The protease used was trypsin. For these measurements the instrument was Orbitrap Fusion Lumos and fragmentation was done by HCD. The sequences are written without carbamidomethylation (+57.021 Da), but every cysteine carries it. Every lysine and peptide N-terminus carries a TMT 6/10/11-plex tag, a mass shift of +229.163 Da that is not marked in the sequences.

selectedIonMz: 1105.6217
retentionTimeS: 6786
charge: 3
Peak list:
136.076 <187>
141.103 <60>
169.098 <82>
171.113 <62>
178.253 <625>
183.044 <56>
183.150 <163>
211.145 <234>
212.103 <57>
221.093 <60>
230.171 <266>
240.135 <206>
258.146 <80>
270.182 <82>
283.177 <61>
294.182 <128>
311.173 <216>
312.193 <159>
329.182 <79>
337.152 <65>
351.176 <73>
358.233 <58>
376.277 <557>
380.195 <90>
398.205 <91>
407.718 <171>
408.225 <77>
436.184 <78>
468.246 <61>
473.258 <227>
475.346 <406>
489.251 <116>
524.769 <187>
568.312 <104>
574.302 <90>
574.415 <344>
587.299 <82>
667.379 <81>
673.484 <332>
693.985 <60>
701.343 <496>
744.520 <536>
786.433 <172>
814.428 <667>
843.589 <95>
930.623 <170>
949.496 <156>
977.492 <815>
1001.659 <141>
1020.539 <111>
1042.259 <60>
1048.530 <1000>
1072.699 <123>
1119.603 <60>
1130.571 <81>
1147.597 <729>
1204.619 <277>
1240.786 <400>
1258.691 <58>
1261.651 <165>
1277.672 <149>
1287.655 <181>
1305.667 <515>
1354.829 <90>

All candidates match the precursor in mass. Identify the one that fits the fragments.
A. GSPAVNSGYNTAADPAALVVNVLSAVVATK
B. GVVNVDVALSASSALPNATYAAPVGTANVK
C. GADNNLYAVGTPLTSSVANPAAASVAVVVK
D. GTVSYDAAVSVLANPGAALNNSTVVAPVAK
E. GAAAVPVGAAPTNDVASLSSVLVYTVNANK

Candidate C.

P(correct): 99%
Matched peaks: y1 = 376.277, y2 = 475.346, y3 = 574.415, y4 = 673.484, y5 = 744.520, y6 = 843.589, y7 = 930.623, y8 = 1001.659, y9 = 1072.699, y11 = 1240.786, y12 = 1354.829, b2 = 358.233, b3 = 473.258, b4 = 587.299, b5 = 701.343, b6 = 814.428, b7 = 977.492, b8 = 1048.530, b9 = 1147.597, b10 = 1204.619, b11 = 1305.667, b9-NH3 = 1130.571, b11-H2O = 1287.655, a6 = 786.433, a7 = 949.496, a8 = 1020.539, a9 = 1119.603, a11 = 1277.672, int(PA-CO) = 141.103, int(PA) = 169.098, int(AV) = 171.113, int(PL-CO) = 183.150, int(PL) = 211.145, int(NP) = 212.103, int(PAA) = 240.135, int(VGT) = 258.146, int(VAV) = 270.182, int(TPL-H2O) = 294.182, int(PAAA) = 311.173, int(TPL) = 312.193, int(AVGT) = 329.182, int(PAAAS) = 398.205, immonium Y = 136.076, intact tag = 230.171